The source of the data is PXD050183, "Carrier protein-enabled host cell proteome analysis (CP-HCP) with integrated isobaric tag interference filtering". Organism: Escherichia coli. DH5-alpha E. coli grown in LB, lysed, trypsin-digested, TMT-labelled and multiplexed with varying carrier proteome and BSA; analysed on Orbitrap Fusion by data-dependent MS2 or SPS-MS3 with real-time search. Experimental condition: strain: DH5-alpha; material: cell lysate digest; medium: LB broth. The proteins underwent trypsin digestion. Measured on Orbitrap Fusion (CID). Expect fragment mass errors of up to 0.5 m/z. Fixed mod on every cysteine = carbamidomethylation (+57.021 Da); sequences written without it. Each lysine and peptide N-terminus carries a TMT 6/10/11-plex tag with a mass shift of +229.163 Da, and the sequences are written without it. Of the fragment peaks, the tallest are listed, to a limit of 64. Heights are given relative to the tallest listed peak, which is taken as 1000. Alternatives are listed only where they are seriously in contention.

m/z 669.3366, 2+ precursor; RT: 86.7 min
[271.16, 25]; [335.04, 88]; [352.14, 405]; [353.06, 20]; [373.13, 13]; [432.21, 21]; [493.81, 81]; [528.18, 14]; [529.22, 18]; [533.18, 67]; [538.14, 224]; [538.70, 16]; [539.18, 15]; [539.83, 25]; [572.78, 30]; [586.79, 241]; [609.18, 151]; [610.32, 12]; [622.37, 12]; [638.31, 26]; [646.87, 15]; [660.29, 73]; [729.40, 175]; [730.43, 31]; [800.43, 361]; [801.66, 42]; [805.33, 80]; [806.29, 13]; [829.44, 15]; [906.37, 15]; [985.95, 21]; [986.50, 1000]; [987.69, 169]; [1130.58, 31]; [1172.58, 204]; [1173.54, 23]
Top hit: AMTPVAWWM[Oxidation] [almost certain]
Precursor error: +5.6 ppm
Share of listed intensity explained: 83%
Protein: Acid stress chaperone HdeB (hdeB, P0AET2)
Species: Escherichia coli
Observed mass: 1336.659 Da
Specificity: one end was not made by the enzyme
What each peak is: 335.04 y2-17, 352.14 y2, 353.06 y2 isotope, 432.21 b2, 533.18 b3, 538.14 y3, 609.18 y4, 610.32 y4 isotope, 660.29 precursor-18^2+, 729.40 b5, 730.43 b5 isotope, 800.43 b6, 805.33 y6, 806.29 y6 isotope, 986.50 b7, 987.69 b7 isotope, 1172.58 b8, 1173.54 b8 isotope